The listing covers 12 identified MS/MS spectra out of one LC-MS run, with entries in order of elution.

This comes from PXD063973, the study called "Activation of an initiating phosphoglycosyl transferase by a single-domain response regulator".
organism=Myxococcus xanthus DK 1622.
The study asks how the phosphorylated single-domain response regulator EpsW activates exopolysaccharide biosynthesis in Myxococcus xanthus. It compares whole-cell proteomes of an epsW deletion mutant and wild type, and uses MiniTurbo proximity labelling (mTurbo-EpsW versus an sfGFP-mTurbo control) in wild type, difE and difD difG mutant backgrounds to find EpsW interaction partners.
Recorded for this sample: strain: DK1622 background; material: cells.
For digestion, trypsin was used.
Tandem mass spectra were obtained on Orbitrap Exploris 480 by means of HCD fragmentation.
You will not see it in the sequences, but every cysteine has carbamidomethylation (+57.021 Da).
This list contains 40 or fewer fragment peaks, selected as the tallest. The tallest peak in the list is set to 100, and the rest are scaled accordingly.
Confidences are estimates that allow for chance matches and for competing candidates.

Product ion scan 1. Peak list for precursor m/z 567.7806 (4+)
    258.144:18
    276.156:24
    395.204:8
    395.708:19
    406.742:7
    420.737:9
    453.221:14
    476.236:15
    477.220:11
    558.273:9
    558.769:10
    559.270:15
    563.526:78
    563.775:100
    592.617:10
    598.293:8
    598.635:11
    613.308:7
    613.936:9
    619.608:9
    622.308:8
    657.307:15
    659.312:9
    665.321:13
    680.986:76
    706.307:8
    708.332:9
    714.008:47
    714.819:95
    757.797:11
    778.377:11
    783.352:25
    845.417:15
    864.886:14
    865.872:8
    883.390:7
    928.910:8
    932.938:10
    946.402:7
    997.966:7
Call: KVALQYHPDRNPGNSDAEEK, high
Modifications: none; Matched intensity: 70%; Species: Myxococcus xanthus
Explained peaks: 276.156 y2 | 476.236 y4 | 946.402 y9 | 714.819 y13^2+ | 783.352 y14^2+ | 864.886 y15^2+ | 928.910 y16^2+ | 619.608 y16^3+ | 657.307 y17^3+ | 680.986 y18^3+ | 714.008 y19^3+ | 420.737 b7^2+ | 598.293 b16^3+ | 258.144 y2-18 | 706.307 y13-17^2+ | 563.526 parent-17^4+ | 563.775 parent-17^4+ isotope

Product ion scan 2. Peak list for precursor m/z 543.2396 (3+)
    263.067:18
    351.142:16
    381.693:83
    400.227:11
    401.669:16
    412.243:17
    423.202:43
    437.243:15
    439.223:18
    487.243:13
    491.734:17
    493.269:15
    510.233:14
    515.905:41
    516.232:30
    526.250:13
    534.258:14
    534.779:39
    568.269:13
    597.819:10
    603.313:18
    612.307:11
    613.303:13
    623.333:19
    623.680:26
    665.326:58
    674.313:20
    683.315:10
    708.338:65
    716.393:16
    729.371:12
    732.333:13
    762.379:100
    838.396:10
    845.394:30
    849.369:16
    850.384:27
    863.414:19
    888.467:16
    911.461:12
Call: M[+15.9949]DTYTHTPPEYTR, high
Modifications: oxidation on M1; Matched intensity: 46%; Species: Myxococcus xanthus
Explained peaks: 439.223 y3 | 568.269 y4 | 665.326 y5 | 762.379 y6 | 381.693 y6^2+ | 863.414 y7 | 683.315 y11^2+ | 263.067 b2 | 845.394 y7-18 | 423.202 y7-18^2+ | 491.734 y8-18^2+ | 674.313 y11-18^2+ | 732.333 y12-17^2+

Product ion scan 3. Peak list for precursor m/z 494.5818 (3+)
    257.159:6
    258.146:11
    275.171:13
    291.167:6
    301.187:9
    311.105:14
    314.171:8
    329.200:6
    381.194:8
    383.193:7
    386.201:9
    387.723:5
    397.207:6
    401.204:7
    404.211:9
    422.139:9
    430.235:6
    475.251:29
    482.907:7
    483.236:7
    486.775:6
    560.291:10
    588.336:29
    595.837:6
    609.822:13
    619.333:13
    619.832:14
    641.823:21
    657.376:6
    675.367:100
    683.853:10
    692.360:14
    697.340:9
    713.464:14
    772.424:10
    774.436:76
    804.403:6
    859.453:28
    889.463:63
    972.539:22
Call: AQYM[+15.9949]ISDDKIGPK, high
Modifications: oxidation on M4; Matched intensity: 21%; Species: Myxococcus xanthus
Explained peaks: 301.187 y3 | 329.200 y6^2+ | 772.424 y7 | 859.453 y8 | 430.235 y8^2+ | 972.539 y9 | 486.775 y9^2+ | 560.291 y10^2+ | 641.823 y11^2+ | 609.822 y11-64^2+ | 697.340 y12-17^2+

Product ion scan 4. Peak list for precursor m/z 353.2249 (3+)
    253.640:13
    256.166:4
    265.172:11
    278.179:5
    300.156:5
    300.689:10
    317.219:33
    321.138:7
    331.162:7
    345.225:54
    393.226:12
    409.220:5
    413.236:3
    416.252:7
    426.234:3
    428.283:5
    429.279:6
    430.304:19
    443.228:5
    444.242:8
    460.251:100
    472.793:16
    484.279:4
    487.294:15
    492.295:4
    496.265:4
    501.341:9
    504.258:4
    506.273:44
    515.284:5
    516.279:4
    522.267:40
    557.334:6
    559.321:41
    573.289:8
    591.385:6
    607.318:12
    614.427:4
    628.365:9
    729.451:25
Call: ISKDIAIAVK, high
Modifications: none; Matched intensity: 28%; Species: Myxococcus xanthus
Explained peaks: 317.219 y3 | 430.304 y4 | 501.341 y5 | 614.427 y6 | 729.451 y7 | 429.279 y8^2+ | 472.793 y9^2+ | 444.242 b4 | 557.334 b5 | 628.365 b6 | 426.234 b4-18 | 416.252 a4 | 256.166 int AIA | 300.156 int DIA | 331.162 int SKD

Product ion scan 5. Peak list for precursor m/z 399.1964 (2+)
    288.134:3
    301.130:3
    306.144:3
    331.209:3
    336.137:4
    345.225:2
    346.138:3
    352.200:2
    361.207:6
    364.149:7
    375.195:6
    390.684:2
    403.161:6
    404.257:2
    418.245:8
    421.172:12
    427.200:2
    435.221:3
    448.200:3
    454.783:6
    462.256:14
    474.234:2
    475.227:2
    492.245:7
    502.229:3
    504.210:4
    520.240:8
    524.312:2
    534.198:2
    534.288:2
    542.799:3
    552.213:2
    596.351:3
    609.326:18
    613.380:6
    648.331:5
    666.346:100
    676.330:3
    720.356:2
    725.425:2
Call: MGFTDVK, high
Modifications: none; Matched intensity: 66%; Species: Myxococcus xanthus
Explained peaks: 361.207 y3 | 462.256 y4 | 609.326 y5 | 666.346 y6 | 336.137 b3 | 552.213 b5 | 648.331 y6-18 | 534.198 b5-18 | 390.684 parent-17^2+ | 288.134 int GFT-18 | 306.144 int GFT | 346.138 int FTD-18 | 364.149 int FTD | 421.172 int GFTD

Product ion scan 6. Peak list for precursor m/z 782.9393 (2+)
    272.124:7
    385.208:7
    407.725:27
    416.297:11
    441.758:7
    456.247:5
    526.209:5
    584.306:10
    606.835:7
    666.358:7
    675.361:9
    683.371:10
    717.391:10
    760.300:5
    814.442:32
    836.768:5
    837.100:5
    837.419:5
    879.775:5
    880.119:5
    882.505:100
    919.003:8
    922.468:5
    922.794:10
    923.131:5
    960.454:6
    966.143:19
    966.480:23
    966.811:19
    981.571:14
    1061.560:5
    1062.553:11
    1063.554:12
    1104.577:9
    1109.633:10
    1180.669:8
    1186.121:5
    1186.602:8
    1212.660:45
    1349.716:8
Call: ALAEAQVPPSVEVVR, fairly high
Modifications: none; Matched intensity: 35%; Species: Myxococcus xanthus
Explained peaks: 882.505 y8 | 441.758 y8^2+ | 981.571 y9 | 1109.633 y10 | 1180.669 y11 | 385.208 b4 | 456.247 b5 | 584.306 b6 | 683.371 b7 | 272.124 int AEA
Apparently also in the isolation window: AYMEGAHYANGEFIQVHPTSIPGEDKLR [z=4] - 416.297 y3 | 717.391 y6 | 814.442 y7 | 1212.660 y11 | 1349.716 y12

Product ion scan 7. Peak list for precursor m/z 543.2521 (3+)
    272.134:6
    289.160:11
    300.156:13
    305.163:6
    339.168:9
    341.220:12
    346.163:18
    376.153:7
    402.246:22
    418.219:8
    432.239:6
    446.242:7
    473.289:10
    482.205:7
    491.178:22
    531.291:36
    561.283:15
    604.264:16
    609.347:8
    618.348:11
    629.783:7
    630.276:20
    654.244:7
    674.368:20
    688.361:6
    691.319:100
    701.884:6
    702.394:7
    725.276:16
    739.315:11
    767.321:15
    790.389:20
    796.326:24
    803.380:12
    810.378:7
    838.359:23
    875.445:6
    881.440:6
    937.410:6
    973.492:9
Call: LPDYDYAVCEINR, high
Modifications: only the fixed ones; Matched intensity: 55%; Species: Myxococcus xanthus
Explained peaks: 289.160 y2 | 402.246 y3 | 531.291 y4 | 691.319 y5 | 346.163 y5^2+ | 790.389 y6 | 604.264 b5 | 767.321 b6 | 838.359 b7 | 272.134 y2-17 | 376.153 int PDY | 491.178 int PDYD | 654.244 int PDYDY | 725.276 int PDYDYA

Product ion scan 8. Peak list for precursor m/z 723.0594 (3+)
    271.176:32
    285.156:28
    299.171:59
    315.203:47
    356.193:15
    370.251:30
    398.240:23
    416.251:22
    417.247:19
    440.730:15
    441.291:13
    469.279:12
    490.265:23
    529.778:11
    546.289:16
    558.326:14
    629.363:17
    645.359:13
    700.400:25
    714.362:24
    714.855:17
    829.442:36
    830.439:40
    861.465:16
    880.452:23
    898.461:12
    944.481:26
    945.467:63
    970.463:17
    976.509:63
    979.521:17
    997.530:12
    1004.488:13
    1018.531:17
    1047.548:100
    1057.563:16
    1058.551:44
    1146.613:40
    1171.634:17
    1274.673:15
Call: VQAEIQAGTVIINGQVEGNVK, fairly high
Modifications: none; Matched intensity: 32%; Species: Myxococcus xanthus
Explained peaks: 417.247 y4 | 546.289 y5 | 645.359 y6 | 830.439 y8 | 944.481 y9 | 1057.563 y10 | 299.171 b3 | 898.461 b9 | 997.530 b10 | 880.452 b9-18 | 979.521 b10-18 | 271.176 a3 | 285.156 int ING | 398.240 int IING

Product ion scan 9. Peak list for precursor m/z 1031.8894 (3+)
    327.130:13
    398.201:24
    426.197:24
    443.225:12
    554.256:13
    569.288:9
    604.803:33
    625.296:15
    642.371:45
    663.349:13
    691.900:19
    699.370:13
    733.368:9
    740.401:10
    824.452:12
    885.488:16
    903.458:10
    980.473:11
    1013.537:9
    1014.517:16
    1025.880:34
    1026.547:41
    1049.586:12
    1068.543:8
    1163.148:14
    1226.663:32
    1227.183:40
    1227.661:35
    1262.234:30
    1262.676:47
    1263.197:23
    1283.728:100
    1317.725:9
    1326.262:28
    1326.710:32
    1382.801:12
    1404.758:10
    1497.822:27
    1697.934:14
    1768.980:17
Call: QGTGVQAGANLASAVASIDVPTGEVGLKDIVR, fairly high
Modifications: none; Matched intensity: 47%; Species: Myxococcus xanthus
Explained peaks: 1283.728 y12 | 642.371 y12^2+ | 1382.801 y13 | 691.900 y13^2+ | 1497.822 y14 | 1697.934 y16 | 1768.980 y17 | 1226.663 y25^2+ | 443.225 b5 | 1068.543 b12 | 740.401 y14-18^2+ | 1317.725 y27-17^2+ | 327.130 b4-17 | 426.197 b5-17 | 554.256 b6-17 | 625.296 b7-17 | 980.473 b11-17 | 1025.880 parent-18^3+

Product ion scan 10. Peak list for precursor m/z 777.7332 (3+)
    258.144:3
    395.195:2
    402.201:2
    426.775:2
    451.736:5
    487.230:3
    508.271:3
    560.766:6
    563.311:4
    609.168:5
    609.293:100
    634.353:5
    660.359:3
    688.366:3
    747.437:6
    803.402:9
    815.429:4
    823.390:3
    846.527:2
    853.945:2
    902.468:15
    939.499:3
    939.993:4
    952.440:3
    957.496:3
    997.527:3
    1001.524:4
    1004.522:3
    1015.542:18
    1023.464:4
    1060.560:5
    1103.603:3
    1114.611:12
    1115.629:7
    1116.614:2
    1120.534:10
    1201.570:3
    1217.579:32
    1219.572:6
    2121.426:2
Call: SLKDMLDVLVPPAEVESFGER, fairly high
Modifications: none; Matched intensity: 73%; Species: Myxococcus xanthus
Explained peaks: 823.390 y7 | 952.440 y8 | 1023.464 y9 | 1120.534 y10 | 560.766 y10^2+ | 1217.579 y11 | 609.293 y11^2+ | 688.366 b6 | 803.402 b7 | 402.201 b7^2+ | 902.468 b8 | 451.736 b8^2+ | 1015.542 b9 | 508.271 b9^2+ | 1114.611 b10 | 997.527 b9-18 | 395.195 int PPAE
Apparently also in the isolation window: EALASADQGADTVEQVIASTLSR [z=3] - 563.311 y5 | 634.353 y6 | 747.437 y7 | 1103.603 y10

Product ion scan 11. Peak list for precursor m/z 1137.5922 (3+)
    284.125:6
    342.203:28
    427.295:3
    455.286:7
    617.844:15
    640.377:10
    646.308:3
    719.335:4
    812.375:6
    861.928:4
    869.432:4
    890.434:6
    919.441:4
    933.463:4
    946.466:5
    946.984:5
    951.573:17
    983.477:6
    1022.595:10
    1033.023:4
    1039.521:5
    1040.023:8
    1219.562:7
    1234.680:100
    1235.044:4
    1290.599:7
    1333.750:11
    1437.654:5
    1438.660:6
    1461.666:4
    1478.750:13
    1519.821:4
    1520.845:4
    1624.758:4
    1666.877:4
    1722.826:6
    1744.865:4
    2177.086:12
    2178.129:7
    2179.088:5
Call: LVEIPTPDETHDNIVAFWVPDAPLTPGTPLR, fairly high
Modifications: none; Matched intensity: 71%; Species: Myxococcus xanthus
Explained peaks: 640.377 y6 | 951.573 y9 | 1022.595 y10 | 1234.680 y12 | 617.844 y12^2+ | 1333.750 y13 | 1519.821 y14 | 1666.877 y15 | 1478.750 y27^2+ | 342.203 b3 | 455.286 b4 | 1461.666 b13 | 1744.865 b16 | 946.466 b17^2+ | 1039.521 b18^2+ | 2177.086 b19 | 284.125 int PDA | 1040.023 b18^2+ isotope

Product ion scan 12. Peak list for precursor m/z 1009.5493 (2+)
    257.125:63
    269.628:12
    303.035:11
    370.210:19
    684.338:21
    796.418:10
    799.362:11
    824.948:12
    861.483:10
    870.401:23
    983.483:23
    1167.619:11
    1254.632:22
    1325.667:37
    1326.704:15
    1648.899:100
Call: NAALPILASALLADGTSTYR, fairly high
Modifications: none; Matched intensity: 86%; Species: Myxococcus xanthus
Explained peaks: 684.338 y6 | 799.362 y7 | 870.401 y8 | 983.483 y9 | 1167.619 y11 | 1254.632 y12 | 1325.667 y13 | 1648.899 y16 | 824.948 y16^2+ | 257.125 b3 | 370.210 b4